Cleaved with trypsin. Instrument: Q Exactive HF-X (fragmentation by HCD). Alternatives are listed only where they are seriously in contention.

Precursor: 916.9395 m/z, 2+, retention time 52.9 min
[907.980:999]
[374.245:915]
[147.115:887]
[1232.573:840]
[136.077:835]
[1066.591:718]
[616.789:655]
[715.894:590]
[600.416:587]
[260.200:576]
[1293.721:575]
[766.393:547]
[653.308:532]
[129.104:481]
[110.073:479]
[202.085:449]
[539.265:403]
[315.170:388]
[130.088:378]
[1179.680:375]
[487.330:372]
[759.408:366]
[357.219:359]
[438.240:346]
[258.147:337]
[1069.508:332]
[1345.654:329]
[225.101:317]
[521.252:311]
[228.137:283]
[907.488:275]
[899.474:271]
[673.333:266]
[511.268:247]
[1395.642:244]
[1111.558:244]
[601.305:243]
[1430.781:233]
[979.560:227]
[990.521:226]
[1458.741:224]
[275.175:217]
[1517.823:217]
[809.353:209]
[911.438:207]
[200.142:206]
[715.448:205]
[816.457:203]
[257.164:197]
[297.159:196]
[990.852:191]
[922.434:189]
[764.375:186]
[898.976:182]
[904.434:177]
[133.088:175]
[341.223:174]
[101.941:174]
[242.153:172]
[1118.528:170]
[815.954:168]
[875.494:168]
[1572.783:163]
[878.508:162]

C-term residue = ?
Lysine, symbol K.

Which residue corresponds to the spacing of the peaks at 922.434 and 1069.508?
Delta = 147.074; match: phenylalanine (F) (residue mass 147.068).

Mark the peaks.
mz,ion
147.115,y1 +K
275.175,y2 +Q
438.240,y3 +Y
601.305,y4 +Y
764.375,y5 +Y
911.438,y6 +F
1111.558,y8 +SI
809.353,b8
922.434,b9 +I
1069.508,b10 +F
1232.573,b11 +Y
616.789,b11(2+)
1395.642,b12 +Y
129.104,y1-H2O
130.088,y1-NH3
257.164,y2-H2O
258.147,y2-NH3
904.434,b9-H2O
110.073,immonium H
136.077,immonium Y

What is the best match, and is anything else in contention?
[Gln->pyro-Glu]-QALSDSHSIFYYYQK (very strong)
Probable co-eluting peptide: NSLSHNLSTYDLLNIK (2+), giving b2 202.085, y2 260.200, b3 315.170, y3 374.245, y4 487.330, b5 539.265, y5 600.416, b6 653.308, y6 715.448, b7 766.393, y7 878.508, y8 979.560, y9 1066.591, y10 1179.680, y11 1293.721, b12 1345.654, y12 1430.781, b13 1458.741, y13 1517.823, b14 1572.783